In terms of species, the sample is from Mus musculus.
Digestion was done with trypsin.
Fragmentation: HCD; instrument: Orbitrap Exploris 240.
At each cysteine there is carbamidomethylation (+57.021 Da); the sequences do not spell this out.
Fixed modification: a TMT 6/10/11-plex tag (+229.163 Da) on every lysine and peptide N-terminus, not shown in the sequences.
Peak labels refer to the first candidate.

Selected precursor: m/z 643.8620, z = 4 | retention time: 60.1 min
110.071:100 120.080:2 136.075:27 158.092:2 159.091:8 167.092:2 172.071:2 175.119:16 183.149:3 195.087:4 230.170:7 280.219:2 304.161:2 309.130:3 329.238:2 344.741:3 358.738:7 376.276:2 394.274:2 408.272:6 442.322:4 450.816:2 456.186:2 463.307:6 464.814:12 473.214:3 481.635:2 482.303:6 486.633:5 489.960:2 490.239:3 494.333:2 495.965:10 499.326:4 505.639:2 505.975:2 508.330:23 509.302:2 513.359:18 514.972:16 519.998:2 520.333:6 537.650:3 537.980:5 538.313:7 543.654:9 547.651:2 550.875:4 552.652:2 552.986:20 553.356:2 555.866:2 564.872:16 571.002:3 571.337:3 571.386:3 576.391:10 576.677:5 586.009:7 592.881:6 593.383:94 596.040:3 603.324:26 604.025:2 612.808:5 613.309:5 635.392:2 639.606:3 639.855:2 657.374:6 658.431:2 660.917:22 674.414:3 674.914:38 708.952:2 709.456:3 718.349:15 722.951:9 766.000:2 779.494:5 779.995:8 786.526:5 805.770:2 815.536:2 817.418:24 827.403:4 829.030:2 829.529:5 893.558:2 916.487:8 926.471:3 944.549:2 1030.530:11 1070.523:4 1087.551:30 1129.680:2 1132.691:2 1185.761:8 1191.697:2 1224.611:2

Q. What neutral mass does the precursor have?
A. Result 2571.419 Da; calc: (m/z − 1.00728) × 4.

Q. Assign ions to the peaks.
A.
* 175.119 = y1
* 304.161 = y2
* 490.239 = y3
* 603.324 = y4
* 718.349 = y5
* 817.418 = y6
* 916.487 = y7
* 1030.530 = y8
* 1087.551 = y9
* 1224.611 = y10
* 612.808 = y10^2
* 358.738 = b2^2
* 815.536 = b3
* 408.272 = b3^2
* 464.814 = b4^2
* 508.330 = b5^2
* 564.872 = b6^2
* 1185.761 = b7
* 593.383 = b7^2
* 674.914 = b8^2
* 495.965 = b9^3
* 514.972 = b10^3
* 552.986 = b11^3
* 586.009 = b12^3
* 657.374 = b14^3
* 158.092 = y1-NH3
* 473.214 = y3-NH3
* 1070.523 = y9-NH3
* 499.326 = b5-H2O^2
* 555.866 = b6-H2O^2
* 639.606 = prec-NH3^4
* 167.092 = internal-HG-CO
* 172.071 = internal-GN
* 195.087 = internal-HG
* 309.130 = internal-HGN
* 110.071 = Imm-H
* 136.075 = Imm-Y
* 159.091 = Imm-W
* 230.170 = cleaved tag
* 613.309 = y10^2 M+1
* 639.855 = prec-NH3^4 M+1

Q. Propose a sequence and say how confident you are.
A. KEVLSLGYHGNVVDLWER (99%)